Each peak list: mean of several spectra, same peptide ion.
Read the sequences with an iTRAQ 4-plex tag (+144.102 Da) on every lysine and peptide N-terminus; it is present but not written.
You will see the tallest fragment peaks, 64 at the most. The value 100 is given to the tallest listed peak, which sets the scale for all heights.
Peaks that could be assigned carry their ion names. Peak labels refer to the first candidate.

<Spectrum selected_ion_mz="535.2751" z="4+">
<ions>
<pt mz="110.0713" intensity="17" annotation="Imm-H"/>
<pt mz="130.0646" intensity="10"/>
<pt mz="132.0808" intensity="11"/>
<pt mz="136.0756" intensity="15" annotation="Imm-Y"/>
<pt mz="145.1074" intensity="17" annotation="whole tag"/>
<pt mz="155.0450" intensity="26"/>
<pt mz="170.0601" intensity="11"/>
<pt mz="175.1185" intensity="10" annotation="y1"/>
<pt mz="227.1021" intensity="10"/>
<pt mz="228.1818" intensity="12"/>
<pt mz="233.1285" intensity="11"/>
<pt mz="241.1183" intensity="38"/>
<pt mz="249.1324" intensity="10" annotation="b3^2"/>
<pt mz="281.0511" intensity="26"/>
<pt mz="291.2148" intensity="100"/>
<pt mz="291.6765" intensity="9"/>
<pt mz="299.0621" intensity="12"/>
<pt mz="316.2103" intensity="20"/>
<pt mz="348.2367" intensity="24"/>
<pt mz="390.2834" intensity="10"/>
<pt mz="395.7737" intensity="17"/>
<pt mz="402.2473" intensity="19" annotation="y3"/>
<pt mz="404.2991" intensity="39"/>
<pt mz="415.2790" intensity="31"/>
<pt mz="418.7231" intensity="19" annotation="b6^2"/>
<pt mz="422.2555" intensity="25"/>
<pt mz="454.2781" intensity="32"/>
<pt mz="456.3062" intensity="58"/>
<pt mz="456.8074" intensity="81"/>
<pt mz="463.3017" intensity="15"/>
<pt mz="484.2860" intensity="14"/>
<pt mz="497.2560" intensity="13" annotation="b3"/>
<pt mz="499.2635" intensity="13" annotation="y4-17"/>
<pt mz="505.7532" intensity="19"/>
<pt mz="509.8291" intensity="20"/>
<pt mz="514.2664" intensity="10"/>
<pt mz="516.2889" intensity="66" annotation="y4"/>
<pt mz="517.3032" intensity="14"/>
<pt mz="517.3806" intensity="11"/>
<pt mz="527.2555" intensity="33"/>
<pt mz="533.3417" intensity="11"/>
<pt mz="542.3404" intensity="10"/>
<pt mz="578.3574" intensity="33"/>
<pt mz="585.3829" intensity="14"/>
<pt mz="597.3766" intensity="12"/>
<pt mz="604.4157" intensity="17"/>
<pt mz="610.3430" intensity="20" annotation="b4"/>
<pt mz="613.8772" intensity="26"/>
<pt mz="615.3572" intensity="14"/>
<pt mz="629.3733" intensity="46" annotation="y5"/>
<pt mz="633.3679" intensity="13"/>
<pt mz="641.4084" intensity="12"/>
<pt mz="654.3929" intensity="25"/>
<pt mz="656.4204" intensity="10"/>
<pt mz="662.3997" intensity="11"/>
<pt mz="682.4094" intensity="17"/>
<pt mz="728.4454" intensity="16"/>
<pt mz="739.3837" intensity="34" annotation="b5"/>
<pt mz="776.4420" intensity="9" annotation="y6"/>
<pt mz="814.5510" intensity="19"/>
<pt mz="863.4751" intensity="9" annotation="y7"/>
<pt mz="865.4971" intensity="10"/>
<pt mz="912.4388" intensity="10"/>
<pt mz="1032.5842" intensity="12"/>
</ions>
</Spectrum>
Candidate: THNLEPYFESFINNLR (confident)
Modifications: only the fixed ones; Molecular formula: C95[13C]3H144N25[15N]O28; Explained intensity: 23%; Residues the ladder does not order: T1-N3, Y7-E9, N14-L15

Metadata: The origin of the sample is Plasmodium falciparum. The spectra were recorded with HCD fragmentation.